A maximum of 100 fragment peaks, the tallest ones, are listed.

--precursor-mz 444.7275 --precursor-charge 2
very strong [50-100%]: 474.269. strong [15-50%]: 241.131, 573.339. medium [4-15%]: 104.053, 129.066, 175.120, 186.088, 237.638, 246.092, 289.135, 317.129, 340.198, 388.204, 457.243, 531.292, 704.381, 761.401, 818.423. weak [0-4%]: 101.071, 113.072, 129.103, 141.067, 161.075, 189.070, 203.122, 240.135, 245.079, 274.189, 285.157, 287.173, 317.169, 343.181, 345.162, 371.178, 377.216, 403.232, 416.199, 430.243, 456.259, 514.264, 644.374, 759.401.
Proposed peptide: EDIQEVR (very likely)
Modified residues: none
Theoretical neutral mass: 887.4349 Da
Matched intensity: 7%
Cleavages seen: 6 of 6
Protein: Elongation factor G (fusA, A0A8S0W1Y7)
Species: Acididesulfobacillus acetoxydans
Peak identities:
y(1)	175.120
y(2)	274.189
y(3)	403.232
y(4)	531.292
y(5)	644.374
y(6)	759.401
b(2)	245.079
y(4)-17	514.264
imm(Q)	101.071
Probable co-eluting peptide: AGGMVPTTR/2 at m/z 445.23, with b(2) 129.066, b(3) 186.088, b(4) 317.129, y(3) 377.216, b(5) 416.199, y(4) 474.269, y(5) 573.339, y(6) 704.381, y(7) 761.401, y(8) 818.423

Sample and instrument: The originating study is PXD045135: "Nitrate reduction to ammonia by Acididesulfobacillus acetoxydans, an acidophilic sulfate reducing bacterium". The sample was obtained from Acididesulfobacillus acetoxydans. Sample details: strain: DSM 29876; material: cells; medium: anoxic basal medium with glycerol and yeast extract; time: mid-exponential phase; treatment: nitrate as electron acceptor (20 mM nitrate). Peptides were generated by digestion with trypsin. These are HCD spectra acquired on Orbitrap Exploris 480.